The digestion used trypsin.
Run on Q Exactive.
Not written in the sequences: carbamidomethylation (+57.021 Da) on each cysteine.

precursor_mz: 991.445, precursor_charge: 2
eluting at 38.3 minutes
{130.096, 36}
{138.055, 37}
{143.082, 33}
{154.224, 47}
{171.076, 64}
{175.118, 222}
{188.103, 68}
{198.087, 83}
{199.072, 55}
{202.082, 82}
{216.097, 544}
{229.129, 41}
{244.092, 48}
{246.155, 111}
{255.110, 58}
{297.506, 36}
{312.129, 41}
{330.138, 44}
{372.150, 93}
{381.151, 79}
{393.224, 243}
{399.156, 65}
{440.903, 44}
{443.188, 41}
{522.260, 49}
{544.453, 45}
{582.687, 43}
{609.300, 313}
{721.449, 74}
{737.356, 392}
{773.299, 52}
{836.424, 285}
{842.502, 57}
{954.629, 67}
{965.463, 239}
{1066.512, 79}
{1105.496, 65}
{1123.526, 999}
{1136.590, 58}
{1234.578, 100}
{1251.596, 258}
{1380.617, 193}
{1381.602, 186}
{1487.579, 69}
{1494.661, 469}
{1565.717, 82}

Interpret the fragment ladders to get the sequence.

The precursor at m/z 991.445, charge 2+, has a neutral mass of 1980.875 Da.

y series from the C-terminal end, starting value H2O + H+ (19.018):
y1 175.118: +156.100 = R
y2 246.155: +71.037 = A
y3 393.224: +147.069 = F
y4 522.260: +129.036 = E
y5 609.300: +87.040 = S
y6 737.356: +128.056 = Q
y7 836.424: +99.068 = V
y8 965.463: +129.039 = E
y9 1066.512: +101.049 = T
y10 1123.526: +57.014 = G
y11 1251.596: +128.070 = Q
y? 1565.717: +314.121 = perhaps Q + W (order unknown)
Step from the last y ion to MH+: 416.17 = an open gap

b ions read from the N-terminal end; the starting point is a proton (1.007):
b2 216.097: +215.090 = perhaps N + T, or Q + S (order unknown)
b3 330.138: +114.041 = N

Joining the ladders at b 330.138 and y 1565.717: 87.04 = S

These singly charged ions give only part of the sequence: [215.090 Da]NS[314.121 Da]QGTEVQSEFAR.

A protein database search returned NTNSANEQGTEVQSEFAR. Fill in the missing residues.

215.090 = NT (calculated 215.091)
314.121 = ANE (calculated 314.123)
The peptide's calculated mass is 1980.877 Da.

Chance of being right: 99%
Assignments: 175.118 -> y1, 246.155 -> y2, 393.224 -> y3, 522.260 -> y4, 609.300 -> y5, 737.356 -> y6, 836.424 -> y7, 965.463 -> y8, 1066.512 -> y9, 1123.526 -> y10, 1251.596 -> y11, 1380.617 -> y12, 1494.661 -> y13, 1565.717 -> y14, 216.097 -> b2, 330.138 -> b3, 229.129 -> y2-NH3, 1234.578 -> y11-NH3, 198.087 -> b2-H2O, 199.072 -> b2-NH3, 312.129 -> b3-H2O, 399.156 -> b4-H2O, 188.103 -> a2, 202.082 -> internal NS, 244.092 -> internal NE, 372.150 -> internal NEQ, 443.188 -> internal ANEQ